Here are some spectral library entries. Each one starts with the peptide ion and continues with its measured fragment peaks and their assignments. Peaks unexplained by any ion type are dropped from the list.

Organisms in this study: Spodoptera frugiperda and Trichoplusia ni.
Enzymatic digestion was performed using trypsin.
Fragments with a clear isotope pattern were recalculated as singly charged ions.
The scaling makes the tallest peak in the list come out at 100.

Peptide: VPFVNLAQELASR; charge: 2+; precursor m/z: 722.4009
120.081: 100 [F immonium], 159.077: 5 [int AS], 169.134: 17 [a2+], 175.119: 13 [y1+],
197.129: 24 [b2+], 217.134: 23 [int PF-CO], 243.134: 4 [int EL], 245.128: 33 [int PF],
333.189: 5 [y3+], 344.197: 26 [b3+], 446.273: 8 [y4+], 458.240: 8 [int PFVN],
575.317: 5 [y5+], 703.374: 14 [y6+], 774.411: 36 [y7+], 887.494: 15 [y8+],
984.516: 5 [y9-NH3+], 1001.538: 52 [y9+], 1100.607: 35 [y10+], 1247.674: 32 [y11+],
1344.729: 11 [y12+]
ID confidence: firm

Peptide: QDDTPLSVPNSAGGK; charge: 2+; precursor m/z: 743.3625
129.102: 29 [y1-H2O+], 130.086: 9 [y1-NH3+], 147.113: 18 [y1+], 183.149: 13 [int PL-CO],
189.087: 4 [int DT-CO], 199.071: 5 [int DT-H2O], 204.134: 4 [y2+], 211.144: 7 [int PL],
212.102: 5 [int PN], 216.098: 5 [a2+], 217.082: 7 [int DT], 226.082: 7 [b2-H2O+],
227.066: 10 [b2-NH3+], 244.093: 10 [b2+], 261.156: 19 [y3+], 280.165: 10 [int PLS-H2O],
298.174: 6 [int PLS], 299.136: 6 [int PNS], 332.193: 8 [y4+], 341.109: 12 [b3-H2O+],
342.090: 7 [b3-NH3+], 359.119: 7 [b3+], 419.225: 10 [y5+], 442.156: 7 [b4-H2O+],
443.140: 14 [b4-NH3+], 460.166: 5 [b4+], 533.269: 5 [y6+], 612.312: 5 [y7-H2O+],
613.296: 8 [y7-NH3+], 630.319: 100 [y7+], 729.388: 13 [y8+], 816.420: 22 [y9+],
929.499: 6 [y10+], 1026.556: 31 [y11+]
ID confidence: firm

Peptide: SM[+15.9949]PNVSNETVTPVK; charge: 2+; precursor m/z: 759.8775
129.102: 23 [y1-H2O+], 130.086: 14 [y1-NH3+], 147.113: 35 [y1+], 169.134: 10 [int PV-CO],
171.077: 9 [b2-CH4SO+], 184.108: 12 [int PN-CO], 186.124: 7 [int NV-CO], 197.128: 12 [int PV],
212.103: 93 [int PN], 214.119: 7 [int NV], 235.075: 62 [b2+], 246.181: 6 [y2+],
311.171: 37 [int PNV], 326.206: 6 [y3-NH3+], 343.234: 75 [y3+], 398.205: 8 [int PNVS],
444.282: 37 [y4+], 543.350: 8 [y5+], 545.241: 5 [b5+], 641.288: 11 [int PNVSNE],
644.397: 17 [y6+], 773.443: 11 [y7+], 887.485: 18 [y8+], 974.516: 73 [y9+],
1073.583: 37 [y10+], 1187.627: 24 [y11+], 1267.658: 18 [y12-NH3+], 1284.680: 100 [y12+]
ID confidence: firm